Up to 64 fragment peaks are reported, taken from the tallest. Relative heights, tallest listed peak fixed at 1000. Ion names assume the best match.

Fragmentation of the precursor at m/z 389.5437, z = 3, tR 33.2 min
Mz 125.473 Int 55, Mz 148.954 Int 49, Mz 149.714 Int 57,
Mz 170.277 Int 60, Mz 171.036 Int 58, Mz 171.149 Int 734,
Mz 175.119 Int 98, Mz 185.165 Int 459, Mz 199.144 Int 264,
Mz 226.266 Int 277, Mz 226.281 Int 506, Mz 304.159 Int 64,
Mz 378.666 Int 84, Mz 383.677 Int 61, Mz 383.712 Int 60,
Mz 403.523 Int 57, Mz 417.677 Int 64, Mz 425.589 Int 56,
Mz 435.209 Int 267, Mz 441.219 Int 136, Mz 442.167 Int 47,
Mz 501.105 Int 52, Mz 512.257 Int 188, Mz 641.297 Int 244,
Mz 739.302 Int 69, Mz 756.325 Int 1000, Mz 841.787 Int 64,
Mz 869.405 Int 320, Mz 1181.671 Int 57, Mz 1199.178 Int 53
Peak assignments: y1 +R at 175.119; y2 +E at 304.159; y3 +H at 441.219; y4 +A at 512.257; y5 +E at 641.297; y6 +D at 756.325; y6++ at 378.666; y7 +I at 869.405; y7++ at 435.209; b2 +VV at 199.144; y6-NH3 at 739.302; a2 at 171.149
Best hit: VVVIDEAHER
Est. probability: 0.99
Modified residues: none; Chemical formula: C50H83N15O17; Calculated monoisotopic mass: 1165.6091 Da; Intensity explained: 62%; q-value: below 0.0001; Protein: RNA helicase (CHLRE_07g329150v5, A0A2K3DJQ8); Protein positions: 200-209; Protein's organism: Chlamydomonas reinhardtii; Observed mass: 1165.609 Da

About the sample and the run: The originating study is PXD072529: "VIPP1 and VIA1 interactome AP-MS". The study's record names Synechocystis sp. PCC 6803 and Chlamydomonas reinhardtii. Recorded for this sample: extract: co-immunoprecipitation eluate, in-gel trypsin digest. The enzyme used for digestion was trypsin. Dissociation method: HCD.